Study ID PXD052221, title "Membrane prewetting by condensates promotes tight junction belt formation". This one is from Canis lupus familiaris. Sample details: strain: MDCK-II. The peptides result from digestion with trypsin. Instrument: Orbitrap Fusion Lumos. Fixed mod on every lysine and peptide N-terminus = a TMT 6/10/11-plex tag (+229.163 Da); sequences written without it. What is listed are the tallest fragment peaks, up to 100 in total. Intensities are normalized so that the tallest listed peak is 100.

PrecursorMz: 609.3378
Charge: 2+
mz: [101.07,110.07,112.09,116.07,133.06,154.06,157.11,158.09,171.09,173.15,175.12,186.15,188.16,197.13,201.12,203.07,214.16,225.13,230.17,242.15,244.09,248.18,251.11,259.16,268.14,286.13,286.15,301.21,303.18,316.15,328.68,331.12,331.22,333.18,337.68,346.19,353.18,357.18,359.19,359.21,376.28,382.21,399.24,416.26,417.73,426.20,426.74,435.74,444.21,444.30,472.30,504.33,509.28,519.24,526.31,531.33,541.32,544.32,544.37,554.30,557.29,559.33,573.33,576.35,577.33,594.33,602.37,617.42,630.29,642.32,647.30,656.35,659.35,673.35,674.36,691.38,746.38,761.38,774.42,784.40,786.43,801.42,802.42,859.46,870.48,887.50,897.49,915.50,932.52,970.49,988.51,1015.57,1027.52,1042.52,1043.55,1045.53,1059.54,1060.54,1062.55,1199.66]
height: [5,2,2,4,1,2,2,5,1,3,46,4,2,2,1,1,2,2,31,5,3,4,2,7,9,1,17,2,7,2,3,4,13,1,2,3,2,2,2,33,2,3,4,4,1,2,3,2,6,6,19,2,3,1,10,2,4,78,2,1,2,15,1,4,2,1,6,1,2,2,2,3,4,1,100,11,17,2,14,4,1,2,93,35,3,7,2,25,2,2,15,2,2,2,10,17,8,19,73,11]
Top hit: ELSDQIQR, probability 99%
Modified residues: only the fixed ones
Molecular formula: C48[13C]4H89N14[15N]O18
Theoretical neutral mass: 1216.6615 Da
Mass error: -0.3 ppm
Matched intensity: 70%
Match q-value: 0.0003
From protein: Ezrin (EZR, A0A8C0NG72)
Position in protein: 364-371
Taxon: Canis lupus
Peaks accounted for:
175.12  y1
303.18  y2
416.26  y3
544.32  y4
659.35  y5
746.38  y6
859.46  y7
359.21  b1
472.30  b2
559.33  b3
674.36  b4
802.42  b5
915.50  b6
1043.55  b7
157.11  y1-H2O
158.09  y1-NH3
286.15  y2-NH3
399.24  y3-NH3
526.31  y4-H2O
642.32  y5-NH3
541.32  b3-H2O
656.35  b4-H2O
784.40  b5-H2O
897.49  b6-H2O
331.22  a1
444.30  a2
531.33  a3
774.42  a5
887.50  a6
1015.57  a7
201.12  int(LS)
203.07  int(SD)
214.16  int(QI-CO)
242.15  int(QI)
244.09  int(DQ)
316.15  int(LSD)
331.12  int(SDQ)
357.18  int(DQI)
444.21  int(LSDQ)
101.07  Imm-Q
112.09  Imm-R-NH3
230.17  intact tag